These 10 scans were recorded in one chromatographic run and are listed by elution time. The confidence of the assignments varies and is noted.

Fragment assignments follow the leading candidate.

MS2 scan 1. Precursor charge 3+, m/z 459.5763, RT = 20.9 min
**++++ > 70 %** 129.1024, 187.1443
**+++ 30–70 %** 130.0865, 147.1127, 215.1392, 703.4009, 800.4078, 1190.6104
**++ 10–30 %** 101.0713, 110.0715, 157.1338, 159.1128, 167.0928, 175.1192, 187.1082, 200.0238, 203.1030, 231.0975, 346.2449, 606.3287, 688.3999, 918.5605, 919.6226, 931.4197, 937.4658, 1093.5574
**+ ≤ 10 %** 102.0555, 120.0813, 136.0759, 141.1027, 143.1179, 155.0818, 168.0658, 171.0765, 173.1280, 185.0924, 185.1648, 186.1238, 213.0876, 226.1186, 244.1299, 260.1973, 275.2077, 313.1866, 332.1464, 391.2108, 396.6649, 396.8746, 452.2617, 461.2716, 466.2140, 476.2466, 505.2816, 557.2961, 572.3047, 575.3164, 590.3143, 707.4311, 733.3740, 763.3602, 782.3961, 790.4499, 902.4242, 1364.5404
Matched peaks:
110.0715	imm. H
129.1024	y1-H2O
130.0865	y1-NH3
147.1127	y1
159.1128	y3^2
187.1082	b2
260.1973	y2
391.2108	int PGVH
505.2816	y5
606.3287	y6
782.3961	y7-H2O
800.4078	y7
937.4658	y8
1093.5574	y10
1190.6104	y11
ID: VSPGVHH[Carbamidomethyl]TMGGIK
Probability correct: 0.75
Other possibilities: none of these 0.25

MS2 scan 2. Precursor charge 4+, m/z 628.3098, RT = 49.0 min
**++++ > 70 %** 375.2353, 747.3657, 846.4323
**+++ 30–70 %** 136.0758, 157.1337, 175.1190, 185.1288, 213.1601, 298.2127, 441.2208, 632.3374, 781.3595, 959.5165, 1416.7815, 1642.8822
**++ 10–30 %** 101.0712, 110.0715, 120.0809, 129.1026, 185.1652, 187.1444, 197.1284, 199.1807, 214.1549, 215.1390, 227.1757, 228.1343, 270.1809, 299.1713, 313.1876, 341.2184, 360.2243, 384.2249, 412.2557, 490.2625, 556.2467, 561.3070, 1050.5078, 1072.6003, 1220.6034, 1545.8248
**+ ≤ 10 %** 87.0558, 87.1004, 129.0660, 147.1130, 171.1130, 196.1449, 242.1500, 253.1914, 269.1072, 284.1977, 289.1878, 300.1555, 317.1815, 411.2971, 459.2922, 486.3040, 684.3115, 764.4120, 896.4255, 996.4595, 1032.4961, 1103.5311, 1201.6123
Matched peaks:
87.0558	imm. N
101.0712	a1
110.0715	imm. H
136.0758	imm. Y
175.1190	y1
214.1549	a2
242.1500	b2
441.2208	y3
556.2467	y4
684.3115	y5
781.3595	y6
996.4595	y8
1050.5078	b10-H2O
1220.6034	b12-H2O
ID: QITLEGMGHTAVLYTNPQN[Deamidated]HER
Probability correct: 0.90
Other possibilities: nothing close
Chemical formula: C107H168N32O36S; Protein match: Aldehyde-alcohol dehydrogenase (adhE, A0A0B7H3C5)

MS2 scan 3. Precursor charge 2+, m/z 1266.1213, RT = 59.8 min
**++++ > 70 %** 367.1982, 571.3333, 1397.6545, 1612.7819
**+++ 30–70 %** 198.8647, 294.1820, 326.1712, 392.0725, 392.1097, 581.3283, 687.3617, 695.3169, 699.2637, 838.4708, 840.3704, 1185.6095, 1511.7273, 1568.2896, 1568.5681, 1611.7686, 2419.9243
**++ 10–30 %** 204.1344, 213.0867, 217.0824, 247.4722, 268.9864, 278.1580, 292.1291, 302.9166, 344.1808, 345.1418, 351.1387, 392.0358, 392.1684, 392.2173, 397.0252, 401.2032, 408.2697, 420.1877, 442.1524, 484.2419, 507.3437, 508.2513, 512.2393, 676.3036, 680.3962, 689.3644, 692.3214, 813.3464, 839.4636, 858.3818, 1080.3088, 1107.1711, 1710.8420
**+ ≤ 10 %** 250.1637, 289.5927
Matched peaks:
204.1344	y2
345.1418	int SEQ
367.1982	y3
401.2032	b4
420.1877	int QYQ
512.2393	b5-NH3
581.3283	y5
680.3962	y6
692.3214	b6
838.4708	y8
1397.6545	y13
1611.7686	y15
1612.7819	y15 iso1
1710.8420	y16
ID: ALSEQYQVTINTDNDGTVTIYGK at M+1
Probability correct: 0.90
Other possibilities: nothing close
Chemical formula: C109H172N28O41; Protein match: Polyribonucleotide nucleotidyltransferase (pnp, A0A0B7H0R7)

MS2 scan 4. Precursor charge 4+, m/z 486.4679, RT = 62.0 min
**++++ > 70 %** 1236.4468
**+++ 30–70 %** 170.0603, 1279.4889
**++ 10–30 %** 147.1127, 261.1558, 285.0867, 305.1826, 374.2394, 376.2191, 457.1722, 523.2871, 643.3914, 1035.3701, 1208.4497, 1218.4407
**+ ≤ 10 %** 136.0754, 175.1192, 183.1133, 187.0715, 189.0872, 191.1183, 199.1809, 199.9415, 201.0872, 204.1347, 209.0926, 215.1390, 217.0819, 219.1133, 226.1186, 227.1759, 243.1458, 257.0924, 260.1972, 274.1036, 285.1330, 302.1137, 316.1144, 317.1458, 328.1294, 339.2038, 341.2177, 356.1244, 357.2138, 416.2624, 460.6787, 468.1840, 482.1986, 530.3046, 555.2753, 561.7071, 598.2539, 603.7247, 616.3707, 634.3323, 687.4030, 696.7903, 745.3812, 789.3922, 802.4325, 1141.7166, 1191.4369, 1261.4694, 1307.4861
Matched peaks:
136.0754	imm. Y
147.1127	y1
204.1347	y2
305.1826	y3
376.2191	y4
523.2871	y5
1035.3701	b9
1208.4497	a11
1218.4407	b11-H2O
1236.4468	b11
1279.4889	a12
1307.4861	b12
ID: GFEALSYNDSNALFATGK with a calcium ion in place of two protons (+37.947 Da); the site is not settled
Probability correct: 0.40
Other possibilities: none of these 0.60

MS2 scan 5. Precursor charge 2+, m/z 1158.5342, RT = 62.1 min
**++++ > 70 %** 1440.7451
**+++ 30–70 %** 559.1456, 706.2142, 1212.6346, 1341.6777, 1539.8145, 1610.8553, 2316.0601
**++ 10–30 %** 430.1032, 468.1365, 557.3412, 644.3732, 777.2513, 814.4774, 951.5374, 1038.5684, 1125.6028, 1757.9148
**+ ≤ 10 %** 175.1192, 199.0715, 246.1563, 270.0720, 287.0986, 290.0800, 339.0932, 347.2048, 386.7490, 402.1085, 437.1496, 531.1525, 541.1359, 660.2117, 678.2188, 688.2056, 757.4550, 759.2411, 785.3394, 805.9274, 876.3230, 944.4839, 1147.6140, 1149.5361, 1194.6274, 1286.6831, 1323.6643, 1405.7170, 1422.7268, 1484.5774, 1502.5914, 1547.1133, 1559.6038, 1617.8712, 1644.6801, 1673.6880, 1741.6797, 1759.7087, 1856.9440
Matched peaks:
175.1192	y1
246.1563	y2
270.0720	b3
290.0800	int C[Carbamidomethyl]E
347.2048	y3
402.1085	a4
430.1032	b4
437.1496	int C[Carbamidomethyl]EF
531.1525	a5
541.1359	b5-H2O
557.3412	y5
559.1456	b5
644.3732	y6
678.2188	a6
688.2056	b6-H2O
706.2142	b6
757.4550	y7
759.2411	b7-H2O
777.2513	b7
805.9274	y16^2
814.4774	y8
876.3230	b8
951.5374	y9
1038.5684	y10
1125.6028	y11
1149.5361	precursor-H2O^2
1194.6274	y12-H2O
1212.6346	y12
1323.6643	y13-H2O
1341.6777	y13
1422.7268	y14-H2O
1440.7451	y14
1484.5774	b14-H2O
1502.5914	b14
1539.8145	y15
1559.6038	b15
1610.8553	y16
1757.9148	y17
1759.7087	b17
2316.0601	precursor
ID: DN[Ammonia-loss]GC[Carbamidomethyl]EFAVVESSSHGLSPLTAR
Probability correct: 0.70
Other possibilities: none of these 0.30

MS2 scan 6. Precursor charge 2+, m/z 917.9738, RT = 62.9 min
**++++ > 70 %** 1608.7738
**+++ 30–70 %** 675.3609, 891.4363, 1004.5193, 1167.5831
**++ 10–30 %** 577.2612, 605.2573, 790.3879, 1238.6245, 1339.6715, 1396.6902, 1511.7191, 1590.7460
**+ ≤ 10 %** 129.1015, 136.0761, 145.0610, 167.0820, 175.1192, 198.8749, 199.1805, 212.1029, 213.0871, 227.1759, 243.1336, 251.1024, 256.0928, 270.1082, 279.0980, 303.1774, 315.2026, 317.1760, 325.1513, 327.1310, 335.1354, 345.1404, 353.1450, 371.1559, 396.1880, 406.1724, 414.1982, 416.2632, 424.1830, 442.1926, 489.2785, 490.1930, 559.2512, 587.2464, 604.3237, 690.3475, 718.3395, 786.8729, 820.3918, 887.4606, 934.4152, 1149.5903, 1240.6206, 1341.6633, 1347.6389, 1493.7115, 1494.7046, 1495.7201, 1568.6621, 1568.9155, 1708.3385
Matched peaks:
136.0761	imm. Y
175.1192	y1
199.1805	a2
213.0871	int PN[Deamidated]
227.1759	b2
270.1082	int PN[Deamidated]G
303.1774	y3
345.1404	int N[Deamidated]GTA
371.1559	int PN[Deamidated]GT
416.2632	y4
442.1926	int PN[Deamidated]GTA
604.3237	y6
605.2573	int PN[Deamidated]GTAY
675.3609	y7
790.3879	y8
891.4363	y9
1004.5193	y10
1167.5831	y11
1238.6245	y12
1339.6715	y13
1396.6902	y14
1493.7115	y15-H2O
1494.7046	y15-H2O iso1
1495.7201	y15-H2O iso2
1511.7191	y15
1590.7460	y16-H2O
1608.7738	y16
ID: ILPN[Deamidated]GTAYITDAGMIGAR
Probability correct: 0.90
Other possibilities: nothing close
Chemical formula: C80H131N21O26S; Protein match: YmdB family metallophosphoesterase (FUT82_07100, A0A0B7GTM3)

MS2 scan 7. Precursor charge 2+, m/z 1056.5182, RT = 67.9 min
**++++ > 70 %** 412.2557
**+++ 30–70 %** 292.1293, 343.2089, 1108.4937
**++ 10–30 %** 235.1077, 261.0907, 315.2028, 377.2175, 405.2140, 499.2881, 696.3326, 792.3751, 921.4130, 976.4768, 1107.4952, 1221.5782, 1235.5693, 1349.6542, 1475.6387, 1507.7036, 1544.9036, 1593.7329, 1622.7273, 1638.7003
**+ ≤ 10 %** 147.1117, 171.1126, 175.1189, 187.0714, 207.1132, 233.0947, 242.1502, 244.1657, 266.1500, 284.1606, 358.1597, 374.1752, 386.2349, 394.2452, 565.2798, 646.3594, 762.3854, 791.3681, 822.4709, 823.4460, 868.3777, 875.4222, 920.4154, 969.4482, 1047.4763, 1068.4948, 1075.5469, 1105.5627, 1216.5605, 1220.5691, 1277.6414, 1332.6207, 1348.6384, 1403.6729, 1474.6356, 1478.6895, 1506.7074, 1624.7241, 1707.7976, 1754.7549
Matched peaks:
147.1117	y1
207.1132	a2
235.1077	b2
242.1502	int AGL
266.1500	int PPA
292.1293	b3
315.2028	y3
358.1597	int IDE
377.2175	a4
394.2452	y4-H2O
405.2140	b4
412.2557	y4
499.2881	y5
646.3594	y6
875.4222	y8
976.4768	y9
1075.5469	y10
1235.5693	y11
1332.6207	b12-NH3
1348.6384	y12
1349.6542	b12
1593.7329	b14-H2O
ID: YAGLIDELC[Carbamidomethyl]VTNDFSPPAK at M+2
Probability correct: 0.99
Other possibilities: nothing close
Chemical formula: C94H144N22O31S; Protein match: Fibronectin type III domain protein (FUT82_06470, A0A0B7GVV6)

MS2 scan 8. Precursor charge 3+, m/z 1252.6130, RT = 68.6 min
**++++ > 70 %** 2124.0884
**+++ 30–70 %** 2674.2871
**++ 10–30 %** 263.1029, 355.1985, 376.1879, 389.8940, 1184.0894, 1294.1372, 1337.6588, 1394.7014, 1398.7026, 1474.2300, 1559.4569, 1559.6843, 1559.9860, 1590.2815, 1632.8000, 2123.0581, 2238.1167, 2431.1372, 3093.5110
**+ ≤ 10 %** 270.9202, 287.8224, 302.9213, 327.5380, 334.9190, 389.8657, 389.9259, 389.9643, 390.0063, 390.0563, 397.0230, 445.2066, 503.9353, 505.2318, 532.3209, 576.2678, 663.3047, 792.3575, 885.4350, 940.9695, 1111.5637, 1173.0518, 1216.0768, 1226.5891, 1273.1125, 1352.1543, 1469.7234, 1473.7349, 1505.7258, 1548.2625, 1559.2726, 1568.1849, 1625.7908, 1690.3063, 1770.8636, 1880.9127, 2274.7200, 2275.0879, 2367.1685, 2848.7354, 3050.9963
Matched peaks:
263.1029	b2
355.1985	y3-H2O
376.1879	b3
505.2318	b4
576.2678	b5
663.3047	b6
792.3575	b7-H2O
885.4350	y15^2
1111.5637	y20-NH3^2
1184.0894	y22^2
1294.1372	y24^2
1337.6588	y25^2
1398.7026	y12
1469.7234	y13
1590.2815	y30^2
1625.7908	y31^2
1632.8000	y14
1690.3063	y32^2
2124.0884	y19
2367.1685	y22
2674.2871	y25
ID: DFIEASFGTISGYGAN[Deamidated]GAIIHYAPRPETC[Carbamidomethyl]ATLEPK at M+1
Probability correct: 0.90
Other possibilities: nothing close
Chemical formula: C168H252N42O54S; Protein match: Aminopeptidase P family protein (FUT82_13130, A0A0B7GR24)

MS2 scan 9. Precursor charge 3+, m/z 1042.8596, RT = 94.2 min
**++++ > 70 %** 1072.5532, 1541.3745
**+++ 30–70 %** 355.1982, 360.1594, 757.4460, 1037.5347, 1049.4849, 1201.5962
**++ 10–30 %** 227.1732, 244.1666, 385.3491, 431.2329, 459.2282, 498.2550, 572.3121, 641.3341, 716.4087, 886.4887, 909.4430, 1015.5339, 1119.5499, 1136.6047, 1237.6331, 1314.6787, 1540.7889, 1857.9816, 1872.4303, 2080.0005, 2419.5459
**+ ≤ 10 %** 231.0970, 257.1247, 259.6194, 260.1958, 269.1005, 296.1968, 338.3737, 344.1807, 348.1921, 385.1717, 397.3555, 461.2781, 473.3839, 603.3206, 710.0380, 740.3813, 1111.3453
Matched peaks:
260.1958	y2
344.1807	int TEL
385.1717	int EPSA
498.2550	int PSAEL
757.4460	y7
886.4887	y8
1015.5339	y9
1072.5532	y10
1201.5962	y11
1314.6787	y12
ID: M[Oxidation]LDVISSYSDEVTELLLEGEEPSAELIK at M+1
Probability correct: 0.90
Other possibilities: nothing close
Chemical formula: C136H221N29O52S; Protein match: Elongation factor G (fusA, A0A0B7GWM9)

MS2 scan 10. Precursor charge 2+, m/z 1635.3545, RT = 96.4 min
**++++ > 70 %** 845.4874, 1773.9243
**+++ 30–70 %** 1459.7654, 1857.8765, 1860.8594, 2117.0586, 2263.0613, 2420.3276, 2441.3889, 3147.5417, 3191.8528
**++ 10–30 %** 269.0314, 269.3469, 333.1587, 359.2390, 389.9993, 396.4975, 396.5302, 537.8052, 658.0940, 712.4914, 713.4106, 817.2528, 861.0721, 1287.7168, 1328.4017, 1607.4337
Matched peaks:
359.2390	y3
845.4874	y7
1287.7168	y11
1459.7654	y13
1773.9243	y17
2117.0586	y20
ID: AAEQTNPDIVITEIGGTVGDIESLPFIEAIR at M+1
Probability correct: 0.60
Other possibilities: none of these 0.40

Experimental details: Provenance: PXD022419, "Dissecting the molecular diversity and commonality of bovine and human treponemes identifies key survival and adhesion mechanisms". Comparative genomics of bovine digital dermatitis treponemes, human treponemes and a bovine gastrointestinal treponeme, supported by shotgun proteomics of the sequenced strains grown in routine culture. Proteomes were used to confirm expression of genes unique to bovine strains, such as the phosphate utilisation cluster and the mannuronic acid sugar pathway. Recorded for this sample: organism: Treponema phagedenis; material: cell pellet. Digestion was done with trypsin. Mass spectrometer: Q Exactive.